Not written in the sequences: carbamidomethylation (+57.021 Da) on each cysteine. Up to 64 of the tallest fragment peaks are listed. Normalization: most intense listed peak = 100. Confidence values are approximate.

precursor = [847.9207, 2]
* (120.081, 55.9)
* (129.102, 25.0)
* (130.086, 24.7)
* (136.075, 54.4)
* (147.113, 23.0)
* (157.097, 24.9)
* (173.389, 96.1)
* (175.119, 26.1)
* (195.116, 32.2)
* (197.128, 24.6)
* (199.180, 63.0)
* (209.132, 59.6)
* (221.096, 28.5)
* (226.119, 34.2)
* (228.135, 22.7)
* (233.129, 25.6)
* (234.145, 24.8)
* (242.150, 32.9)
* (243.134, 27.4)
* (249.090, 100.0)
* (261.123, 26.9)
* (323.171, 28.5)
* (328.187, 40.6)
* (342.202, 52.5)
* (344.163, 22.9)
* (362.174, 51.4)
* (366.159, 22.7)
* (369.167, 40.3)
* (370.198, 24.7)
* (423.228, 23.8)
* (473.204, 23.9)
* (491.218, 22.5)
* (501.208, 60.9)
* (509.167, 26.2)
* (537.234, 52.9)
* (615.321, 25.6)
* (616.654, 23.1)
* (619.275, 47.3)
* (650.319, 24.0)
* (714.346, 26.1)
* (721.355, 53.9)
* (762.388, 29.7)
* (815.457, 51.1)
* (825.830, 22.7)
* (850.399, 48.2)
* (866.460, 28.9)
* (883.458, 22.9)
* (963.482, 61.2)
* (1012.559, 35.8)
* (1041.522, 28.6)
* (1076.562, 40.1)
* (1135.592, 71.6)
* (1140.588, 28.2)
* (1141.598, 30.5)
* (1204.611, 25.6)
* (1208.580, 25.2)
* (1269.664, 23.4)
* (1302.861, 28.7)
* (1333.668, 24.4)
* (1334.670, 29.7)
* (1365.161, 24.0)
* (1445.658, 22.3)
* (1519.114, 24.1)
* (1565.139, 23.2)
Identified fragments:
  129.102 y1-H2O
  130.086 y1-NH3
  147.113 y1
  221.096 a2
  249.090 b2
  344.163 b3-H2O
  362.174 b3
  473.204 b4-H2O
  491.218 b4
  537.234 y4
  619.275 b5
  650.319 y5
  714.346 b6-H2O
  721.355 y6
  850.399 y7
  963.482 y8
  1076.562 y9
  1140.588 b10-H2O
  1141.598 b10-H2O iso1
  1269.664 y11-CH4SO
  1333.668 y11
  1334.670 y11 iso1
Plausible peptides:
1. M(+15.99)TIEQILEAIENM(+15.99)K [0.99]
PTMs: oxidation on M1 and oxidation on M13
Calculated mass: 1693.8267 Da
Mass error: +0.1 ppm
Bond coverage: 10 of 13
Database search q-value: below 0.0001

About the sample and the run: Experimental condition: organism: human gut microbiota; material: fecal microbes (stool). Proteolysis: trypsin. Instrument = Orbitrap Fusion; fragmentation = HCD.